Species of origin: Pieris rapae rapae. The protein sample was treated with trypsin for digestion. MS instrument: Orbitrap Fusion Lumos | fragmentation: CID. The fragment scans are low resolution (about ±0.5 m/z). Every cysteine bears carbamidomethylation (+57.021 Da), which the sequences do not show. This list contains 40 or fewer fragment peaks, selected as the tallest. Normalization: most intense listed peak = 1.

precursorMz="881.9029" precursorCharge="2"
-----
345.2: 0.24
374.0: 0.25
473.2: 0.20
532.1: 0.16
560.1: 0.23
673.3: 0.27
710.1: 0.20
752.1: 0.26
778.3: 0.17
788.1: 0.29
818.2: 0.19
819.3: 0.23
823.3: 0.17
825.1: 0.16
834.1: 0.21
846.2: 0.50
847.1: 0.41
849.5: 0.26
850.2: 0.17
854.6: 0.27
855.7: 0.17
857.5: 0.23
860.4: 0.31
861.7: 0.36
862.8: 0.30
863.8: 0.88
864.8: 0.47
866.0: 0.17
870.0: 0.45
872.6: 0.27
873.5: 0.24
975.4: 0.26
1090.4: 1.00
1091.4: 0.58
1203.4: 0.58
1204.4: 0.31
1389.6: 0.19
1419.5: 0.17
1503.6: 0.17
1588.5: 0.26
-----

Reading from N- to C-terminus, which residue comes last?
Arginine (R)

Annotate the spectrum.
{"345.2": "y3", "374.0": "b3", "473.2": "y4", "532.1": "a4", "560.1": "b4", "673.3": "b5", "788.1": "b6", "860.4": "y7", "872.6": "precursor-H2O²⁺", "975.4": "y8", "1090.4": "y9", "1091.4": "y9 M+1", "1203.4": "y10", "1204.4": "y10 M+1", "1389.6": "y11", "1503.6": "y12", "1588.5": "b13"}

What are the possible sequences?
1. CVNWLDDCNLQGIR (prob. 99%)

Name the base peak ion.
That's y9 at m/z 1090.4, in other words the last 9 residues (DDCNLQGIR), charge 1+.

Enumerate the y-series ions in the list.
y3, y4, y7, y8, y9, y10, y11 and y12.

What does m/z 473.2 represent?
Ion: y4. m/z: 473.2. Corresponds to the last 4 residues (QGIR), charge 1+.